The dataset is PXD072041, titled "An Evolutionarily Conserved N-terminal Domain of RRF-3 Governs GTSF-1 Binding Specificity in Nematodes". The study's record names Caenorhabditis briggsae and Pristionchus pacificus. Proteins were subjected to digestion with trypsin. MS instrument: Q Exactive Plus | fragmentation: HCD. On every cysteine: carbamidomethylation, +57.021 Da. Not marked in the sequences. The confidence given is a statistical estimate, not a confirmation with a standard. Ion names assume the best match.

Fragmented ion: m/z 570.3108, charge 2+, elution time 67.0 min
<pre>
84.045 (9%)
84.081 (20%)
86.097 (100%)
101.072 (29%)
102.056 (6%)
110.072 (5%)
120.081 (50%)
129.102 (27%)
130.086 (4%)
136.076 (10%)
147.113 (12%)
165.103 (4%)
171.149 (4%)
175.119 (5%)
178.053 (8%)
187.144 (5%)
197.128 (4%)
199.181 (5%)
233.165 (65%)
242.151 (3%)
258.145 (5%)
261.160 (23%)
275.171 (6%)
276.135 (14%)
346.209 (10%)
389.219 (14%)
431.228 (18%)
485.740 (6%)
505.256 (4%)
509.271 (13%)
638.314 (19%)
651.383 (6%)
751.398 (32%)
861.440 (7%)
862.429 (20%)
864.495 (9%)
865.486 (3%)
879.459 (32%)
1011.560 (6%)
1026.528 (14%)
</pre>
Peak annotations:
y1: 147.113
y2: 275.171
y3: 346.209
y4: 509.271
y5: 638.314
y6: 751.398
y7: 879.459
y8: 1026.528
b2: 261.160
b3: 389.219
y1-H2O: 129.102
y1-NH3: 130.086
y2-NH3: 258.145
y7-H2O: 861.440
y7-NH3: 862.429
y7-H2O²⁺: 431.228
y8-NH3²⁺: 505.256
a2: 233.165
int. QI: 242.151
int. FQ: 276.135
imm. E-H2O: 84.045
imm. K-NH3: 84.081
imm. L/I: 86.097
imm. Q: 101.072
imm. E: 102.056
imm. F: 120.081
imm. Y: 136.076
Putative peptide: IFQIEYAQK
Probability correct: 0.99
Mods: none
Calculated mass: 1138.6023 Da
Share of listed intensity explained: 89%
Protein match: Protein Wnt (WBGene00114705, A0A2A6B412)
Protein positions: 307-315
Precursor neutral mass: 1138.607 Da